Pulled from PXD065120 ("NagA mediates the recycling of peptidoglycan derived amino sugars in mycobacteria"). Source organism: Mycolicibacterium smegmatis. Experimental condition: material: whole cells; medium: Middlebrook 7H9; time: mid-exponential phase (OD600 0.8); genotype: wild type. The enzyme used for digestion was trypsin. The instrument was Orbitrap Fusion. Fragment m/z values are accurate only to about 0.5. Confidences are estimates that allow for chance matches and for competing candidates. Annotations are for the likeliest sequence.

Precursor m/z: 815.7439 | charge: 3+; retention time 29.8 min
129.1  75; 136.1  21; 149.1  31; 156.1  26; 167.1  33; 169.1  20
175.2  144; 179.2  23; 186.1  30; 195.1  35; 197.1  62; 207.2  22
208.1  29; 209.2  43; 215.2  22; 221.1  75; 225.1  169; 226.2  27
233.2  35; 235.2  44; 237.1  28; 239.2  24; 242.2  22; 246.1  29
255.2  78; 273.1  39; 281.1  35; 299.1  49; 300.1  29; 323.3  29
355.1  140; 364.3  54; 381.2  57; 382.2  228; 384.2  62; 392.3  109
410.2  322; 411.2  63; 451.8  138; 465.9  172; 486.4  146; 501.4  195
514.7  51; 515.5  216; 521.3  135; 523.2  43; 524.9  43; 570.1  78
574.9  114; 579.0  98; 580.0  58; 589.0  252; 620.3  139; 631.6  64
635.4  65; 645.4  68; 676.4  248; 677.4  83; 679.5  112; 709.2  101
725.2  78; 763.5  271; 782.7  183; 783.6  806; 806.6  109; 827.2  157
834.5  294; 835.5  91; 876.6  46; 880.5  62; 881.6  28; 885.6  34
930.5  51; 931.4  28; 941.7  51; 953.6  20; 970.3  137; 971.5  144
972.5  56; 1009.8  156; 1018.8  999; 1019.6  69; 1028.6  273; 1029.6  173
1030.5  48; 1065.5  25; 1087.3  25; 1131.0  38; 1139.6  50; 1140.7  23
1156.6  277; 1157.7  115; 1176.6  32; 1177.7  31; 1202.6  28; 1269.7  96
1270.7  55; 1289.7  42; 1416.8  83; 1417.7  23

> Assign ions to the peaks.
136.1	imm(Y)
169.1	b(2)-NH3
175.2	y(1)
186.1	b(2)
246.1	y(2)
255.2	b(3)-H2O
273.1	b(3)
382.2	a(4) or y(7)^2
392.3	b(4)-H2O or y(3)-NH3
410.2	b(4)
411.2	b(4)+i
465.9	b(10)^2
515.5	b(11)^2
579.0	y(11)^2
589.0	b(12)^2
635.4	y(12)^2
645.4	b(13)^2
676.4	y(6)
677.4	y(6)+i
679.5	y(20)^3
709.2	y(13)^2 or b(14)^2
763.5	y(7)
806.6	b(16)^2
827.2	y(15)^2
834.5	y(8)
835.5	y(8)+i
885.6	b(18)^2
930.5	b(10)
931.4	b(10)+i
941.7	y(18)^2
970.3	y(19)^2
971.5	y(9)
972.5	y(9)+i
1018.8	y(20)^2
1028.6	y(10)
1139.6	y(11)-NH3
1140.7	y(11)-NH3+i
1156.6	y(11)
1157.7	y(11)+i
1176.6	b(12)
1269.7	y(12)
1270.7	y(12)+i
1289.7	b(13)
1416.8	y(13)

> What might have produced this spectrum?
GKSHPGGGDHVFIQGHASPGIYAR
Reliability: very high, 99%

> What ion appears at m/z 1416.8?
The ion y(13) gives the peak at m/z 1416.8; it corresponds to the last 13 residues (FIQGHASPGIYAR), charge 1+.